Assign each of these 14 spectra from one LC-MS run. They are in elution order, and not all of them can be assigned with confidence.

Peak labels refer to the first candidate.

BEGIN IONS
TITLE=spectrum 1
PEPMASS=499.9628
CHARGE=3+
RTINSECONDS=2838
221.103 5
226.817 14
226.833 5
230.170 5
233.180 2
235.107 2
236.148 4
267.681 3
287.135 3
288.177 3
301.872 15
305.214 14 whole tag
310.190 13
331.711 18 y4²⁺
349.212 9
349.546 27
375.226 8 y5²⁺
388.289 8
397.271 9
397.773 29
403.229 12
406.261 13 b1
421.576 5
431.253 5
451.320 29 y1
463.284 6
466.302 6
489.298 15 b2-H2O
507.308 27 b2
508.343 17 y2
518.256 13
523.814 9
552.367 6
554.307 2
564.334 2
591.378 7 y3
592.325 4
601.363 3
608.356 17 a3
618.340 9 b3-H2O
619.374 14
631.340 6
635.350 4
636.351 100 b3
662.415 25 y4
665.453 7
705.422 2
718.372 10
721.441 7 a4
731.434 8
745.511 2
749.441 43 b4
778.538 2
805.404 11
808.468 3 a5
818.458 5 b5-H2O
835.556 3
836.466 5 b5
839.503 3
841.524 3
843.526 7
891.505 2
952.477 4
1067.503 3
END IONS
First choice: [TMTpro]-TTELSAT[Dehydrated]GK[TMTpro] 90%

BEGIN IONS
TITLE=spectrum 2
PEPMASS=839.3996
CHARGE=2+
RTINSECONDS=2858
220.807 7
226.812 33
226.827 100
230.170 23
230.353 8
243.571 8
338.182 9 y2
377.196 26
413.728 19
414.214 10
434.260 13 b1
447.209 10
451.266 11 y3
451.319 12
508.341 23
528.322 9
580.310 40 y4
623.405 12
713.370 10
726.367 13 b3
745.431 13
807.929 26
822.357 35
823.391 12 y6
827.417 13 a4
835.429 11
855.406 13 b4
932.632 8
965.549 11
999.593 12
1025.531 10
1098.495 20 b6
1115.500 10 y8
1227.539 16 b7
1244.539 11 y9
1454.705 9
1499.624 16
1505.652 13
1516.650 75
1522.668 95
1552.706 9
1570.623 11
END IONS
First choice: [TMTpro]-EEYEQDEIYR 99%

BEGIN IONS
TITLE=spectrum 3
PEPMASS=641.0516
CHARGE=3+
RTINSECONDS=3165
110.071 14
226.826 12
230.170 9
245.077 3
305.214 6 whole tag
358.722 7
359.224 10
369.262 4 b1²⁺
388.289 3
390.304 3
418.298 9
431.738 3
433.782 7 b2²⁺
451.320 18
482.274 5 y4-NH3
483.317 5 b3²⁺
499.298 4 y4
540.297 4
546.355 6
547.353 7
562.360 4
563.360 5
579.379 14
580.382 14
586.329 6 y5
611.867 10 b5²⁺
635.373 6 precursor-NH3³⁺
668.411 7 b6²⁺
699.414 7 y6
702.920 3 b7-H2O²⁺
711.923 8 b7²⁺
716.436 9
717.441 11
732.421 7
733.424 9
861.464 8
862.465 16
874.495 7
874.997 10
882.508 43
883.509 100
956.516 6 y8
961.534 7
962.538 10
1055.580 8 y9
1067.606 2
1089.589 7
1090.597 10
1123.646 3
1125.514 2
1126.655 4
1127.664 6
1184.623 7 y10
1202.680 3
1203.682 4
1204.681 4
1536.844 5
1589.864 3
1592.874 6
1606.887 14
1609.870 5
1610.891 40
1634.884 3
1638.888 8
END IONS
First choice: [TMTpro]-K[TMTpro]EVQEISPNLR 99%

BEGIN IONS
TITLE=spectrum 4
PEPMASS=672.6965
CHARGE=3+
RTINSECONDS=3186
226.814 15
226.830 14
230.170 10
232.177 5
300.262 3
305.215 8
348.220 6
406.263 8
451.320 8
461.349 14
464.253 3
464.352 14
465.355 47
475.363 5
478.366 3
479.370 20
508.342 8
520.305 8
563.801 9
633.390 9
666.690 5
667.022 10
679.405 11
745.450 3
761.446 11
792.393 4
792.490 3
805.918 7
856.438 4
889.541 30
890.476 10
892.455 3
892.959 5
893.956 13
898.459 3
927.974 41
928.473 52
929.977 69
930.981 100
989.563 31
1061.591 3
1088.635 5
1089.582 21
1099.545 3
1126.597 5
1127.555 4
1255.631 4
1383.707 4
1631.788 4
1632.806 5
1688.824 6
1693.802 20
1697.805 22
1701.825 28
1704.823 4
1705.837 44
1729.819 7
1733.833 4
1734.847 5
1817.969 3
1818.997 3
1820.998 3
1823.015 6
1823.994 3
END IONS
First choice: unassigned

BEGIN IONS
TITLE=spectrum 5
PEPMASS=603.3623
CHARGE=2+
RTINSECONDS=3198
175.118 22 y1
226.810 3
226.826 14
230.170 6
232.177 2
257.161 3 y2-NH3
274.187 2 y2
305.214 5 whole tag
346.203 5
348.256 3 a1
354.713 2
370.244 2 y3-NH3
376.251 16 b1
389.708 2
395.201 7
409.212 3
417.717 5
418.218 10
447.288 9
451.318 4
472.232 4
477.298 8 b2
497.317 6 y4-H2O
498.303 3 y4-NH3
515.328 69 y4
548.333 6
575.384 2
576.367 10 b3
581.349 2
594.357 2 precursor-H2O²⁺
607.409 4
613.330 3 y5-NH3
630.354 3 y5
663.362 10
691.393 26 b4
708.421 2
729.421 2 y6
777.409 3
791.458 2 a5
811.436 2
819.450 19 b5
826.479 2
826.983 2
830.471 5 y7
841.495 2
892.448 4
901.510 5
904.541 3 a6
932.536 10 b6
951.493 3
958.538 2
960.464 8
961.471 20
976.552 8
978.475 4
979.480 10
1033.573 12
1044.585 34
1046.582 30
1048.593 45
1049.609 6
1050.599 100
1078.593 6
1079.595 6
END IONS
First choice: [TMTpro]-ATVN[Deamidated]QLVR 99%

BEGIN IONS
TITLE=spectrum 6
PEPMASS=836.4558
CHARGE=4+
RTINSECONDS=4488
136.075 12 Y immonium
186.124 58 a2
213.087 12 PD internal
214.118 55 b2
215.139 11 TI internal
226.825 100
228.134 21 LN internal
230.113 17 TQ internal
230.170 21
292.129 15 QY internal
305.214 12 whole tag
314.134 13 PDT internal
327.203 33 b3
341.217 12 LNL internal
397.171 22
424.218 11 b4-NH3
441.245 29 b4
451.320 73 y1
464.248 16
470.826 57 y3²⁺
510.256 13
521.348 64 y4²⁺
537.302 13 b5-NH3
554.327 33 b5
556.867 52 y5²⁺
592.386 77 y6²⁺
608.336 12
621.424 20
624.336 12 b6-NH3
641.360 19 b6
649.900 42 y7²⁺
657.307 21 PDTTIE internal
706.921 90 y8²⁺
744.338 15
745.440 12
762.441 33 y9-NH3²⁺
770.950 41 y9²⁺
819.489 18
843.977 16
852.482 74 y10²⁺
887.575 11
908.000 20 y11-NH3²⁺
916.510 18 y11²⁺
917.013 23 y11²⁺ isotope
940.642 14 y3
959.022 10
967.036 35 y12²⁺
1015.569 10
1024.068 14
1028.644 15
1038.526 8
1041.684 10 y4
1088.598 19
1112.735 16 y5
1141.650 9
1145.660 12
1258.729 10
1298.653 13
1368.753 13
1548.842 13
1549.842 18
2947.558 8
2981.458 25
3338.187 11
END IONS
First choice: NVLNLSPDTTIEITQYQNDAATGK[TMTpro]K[TMTpro] 99%

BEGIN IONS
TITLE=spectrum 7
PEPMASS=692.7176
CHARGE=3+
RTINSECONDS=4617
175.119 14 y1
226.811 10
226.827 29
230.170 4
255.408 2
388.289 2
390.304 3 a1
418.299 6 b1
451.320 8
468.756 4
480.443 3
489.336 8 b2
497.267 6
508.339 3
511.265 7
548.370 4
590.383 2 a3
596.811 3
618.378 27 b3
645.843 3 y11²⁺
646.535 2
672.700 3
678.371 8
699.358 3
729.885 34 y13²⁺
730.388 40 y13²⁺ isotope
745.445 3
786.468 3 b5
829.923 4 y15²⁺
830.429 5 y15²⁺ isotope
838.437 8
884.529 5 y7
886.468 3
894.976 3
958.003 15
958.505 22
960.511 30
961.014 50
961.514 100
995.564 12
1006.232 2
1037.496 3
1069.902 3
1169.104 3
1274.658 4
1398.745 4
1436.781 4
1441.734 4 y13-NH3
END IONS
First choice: [TMTpro]-LAEPAPTGEQLQNILR with a sodium ion in place of a proton (+21.982 Da); the site is not settled 40%

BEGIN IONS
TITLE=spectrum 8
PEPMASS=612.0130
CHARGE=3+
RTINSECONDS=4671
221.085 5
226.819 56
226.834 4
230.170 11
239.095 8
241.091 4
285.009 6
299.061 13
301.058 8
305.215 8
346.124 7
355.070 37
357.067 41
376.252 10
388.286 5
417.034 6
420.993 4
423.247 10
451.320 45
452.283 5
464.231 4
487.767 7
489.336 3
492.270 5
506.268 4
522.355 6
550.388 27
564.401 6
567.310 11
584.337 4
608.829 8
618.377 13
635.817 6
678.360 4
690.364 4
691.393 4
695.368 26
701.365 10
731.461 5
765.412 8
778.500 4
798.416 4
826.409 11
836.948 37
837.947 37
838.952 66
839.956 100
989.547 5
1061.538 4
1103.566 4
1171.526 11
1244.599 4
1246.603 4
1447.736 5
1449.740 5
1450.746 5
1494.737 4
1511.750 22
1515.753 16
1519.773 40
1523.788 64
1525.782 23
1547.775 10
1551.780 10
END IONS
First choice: unassigned

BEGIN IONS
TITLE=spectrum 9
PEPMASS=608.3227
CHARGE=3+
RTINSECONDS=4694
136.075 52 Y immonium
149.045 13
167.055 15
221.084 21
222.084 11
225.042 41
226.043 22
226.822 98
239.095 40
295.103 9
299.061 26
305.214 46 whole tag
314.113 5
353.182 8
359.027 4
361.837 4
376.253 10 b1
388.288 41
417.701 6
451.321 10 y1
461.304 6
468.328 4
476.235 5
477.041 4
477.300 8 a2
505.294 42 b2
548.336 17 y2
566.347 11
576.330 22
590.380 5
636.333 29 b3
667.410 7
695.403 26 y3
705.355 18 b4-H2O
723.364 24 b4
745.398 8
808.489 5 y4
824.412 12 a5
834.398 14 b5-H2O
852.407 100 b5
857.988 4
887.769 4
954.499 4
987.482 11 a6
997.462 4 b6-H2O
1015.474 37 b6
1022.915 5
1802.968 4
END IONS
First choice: [TMTpro]-AEMSEYLFD[Dehydrated]K[TMTpro] 85%

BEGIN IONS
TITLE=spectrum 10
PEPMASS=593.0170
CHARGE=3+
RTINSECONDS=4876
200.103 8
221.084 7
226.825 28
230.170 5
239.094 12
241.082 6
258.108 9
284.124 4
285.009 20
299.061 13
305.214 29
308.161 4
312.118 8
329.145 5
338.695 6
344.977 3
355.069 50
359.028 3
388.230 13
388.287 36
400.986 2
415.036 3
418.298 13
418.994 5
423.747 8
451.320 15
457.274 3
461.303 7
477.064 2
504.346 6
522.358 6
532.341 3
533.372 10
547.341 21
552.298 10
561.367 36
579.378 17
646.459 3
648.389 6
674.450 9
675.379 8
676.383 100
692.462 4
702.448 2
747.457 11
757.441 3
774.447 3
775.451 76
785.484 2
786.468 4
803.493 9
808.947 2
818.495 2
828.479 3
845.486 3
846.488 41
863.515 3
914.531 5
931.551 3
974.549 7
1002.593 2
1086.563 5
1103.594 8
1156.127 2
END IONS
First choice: unknown

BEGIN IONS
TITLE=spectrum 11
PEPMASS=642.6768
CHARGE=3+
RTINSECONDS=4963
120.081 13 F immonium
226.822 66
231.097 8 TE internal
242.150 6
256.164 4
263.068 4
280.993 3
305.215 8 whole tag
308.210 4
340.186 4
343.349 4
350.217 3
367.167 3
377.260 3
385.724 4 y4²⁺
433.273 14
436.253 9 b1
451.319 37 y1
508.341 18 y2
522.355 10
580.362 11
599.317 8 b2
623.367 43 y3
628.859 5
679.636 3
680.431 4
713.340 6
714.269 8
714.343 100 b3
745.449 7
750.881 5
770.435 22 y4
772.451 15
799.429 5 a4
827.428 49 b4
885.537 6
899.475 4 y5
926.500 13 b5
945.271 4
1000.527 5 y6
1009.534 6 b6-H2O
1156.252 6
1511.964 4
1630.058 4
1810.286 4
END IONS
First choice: [TMTpro]-MYDIVTEFN[Deamidated]GK[TMTpro] 99%

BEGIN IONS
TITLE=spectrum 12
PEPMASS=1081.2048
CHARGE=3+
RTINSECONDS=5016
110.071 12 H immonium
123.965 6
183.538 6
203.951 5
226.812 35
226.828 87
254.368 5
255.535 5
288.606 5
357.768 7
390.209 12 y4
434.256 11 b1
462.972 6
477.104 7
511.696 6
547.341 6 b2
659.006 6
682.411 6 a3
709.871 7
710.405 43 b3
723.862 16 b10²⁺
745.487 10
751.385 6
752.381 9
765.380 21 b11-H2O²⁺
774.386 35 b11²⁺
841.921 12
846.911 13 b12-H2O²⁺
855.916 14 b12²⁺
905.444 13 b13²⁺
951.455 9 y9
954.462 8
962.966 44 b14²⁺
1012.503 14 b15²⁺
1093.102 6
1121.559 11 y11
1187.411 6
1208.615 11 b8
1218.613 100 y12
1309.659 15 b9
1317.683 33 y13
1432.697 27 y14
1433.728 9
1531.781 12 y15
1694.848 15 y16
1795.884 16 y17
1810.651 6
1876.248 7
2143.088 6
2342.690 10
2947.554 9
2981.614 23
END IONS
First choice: [TMTpro]-EIYPNGTETHTYVDVPGLSTMLEGASR 99%

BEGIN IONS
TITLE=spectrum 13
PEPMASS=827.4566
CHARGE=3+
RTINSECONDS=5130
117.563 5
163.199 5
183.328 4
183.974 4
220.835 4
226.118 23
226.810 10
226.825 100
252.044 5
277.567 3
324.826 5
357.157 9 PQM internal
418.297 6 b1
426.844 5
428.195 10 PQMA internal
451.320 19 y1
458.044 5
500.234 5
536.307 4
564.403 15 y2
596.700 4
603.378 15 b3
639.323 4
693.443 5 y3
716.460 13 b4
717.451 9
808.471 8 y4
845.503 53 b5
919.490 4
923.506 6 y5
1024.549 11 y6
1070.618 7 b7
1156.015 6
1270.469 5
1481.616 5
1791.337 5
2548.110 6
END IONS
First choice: [TMTpro]-INALEPQMAALTDDQ[Deamidated]LK[TMTpro] 99%

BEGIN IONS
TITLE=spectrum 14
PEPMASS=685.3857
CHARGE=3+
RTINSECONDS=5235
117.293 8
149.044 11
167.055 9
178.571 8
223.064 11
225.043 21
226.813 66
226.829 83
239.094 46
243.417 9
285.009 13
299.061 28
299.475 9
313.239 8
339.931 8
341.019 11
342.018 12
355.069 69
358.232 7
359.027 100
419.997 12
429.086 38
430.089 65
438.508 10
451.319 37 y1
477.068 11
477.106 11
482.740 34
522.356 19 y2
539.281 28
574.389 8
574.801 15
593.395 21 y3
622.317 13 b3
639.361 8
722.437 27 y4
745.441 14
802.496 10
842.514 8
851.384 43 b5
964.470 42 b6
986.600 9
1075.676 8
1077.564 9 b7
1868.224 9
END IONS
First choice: [TMTpro]-EGMNN[Deamidated]IIAAIEAAK[TMTpro] 60% or [TMTpro]-EGMN[Deamidated]NIIAAIEAAK[TMTpro] 40%

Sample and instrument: enzyme=trypsin. Which instrument? Orbitrap Fusion Lumos.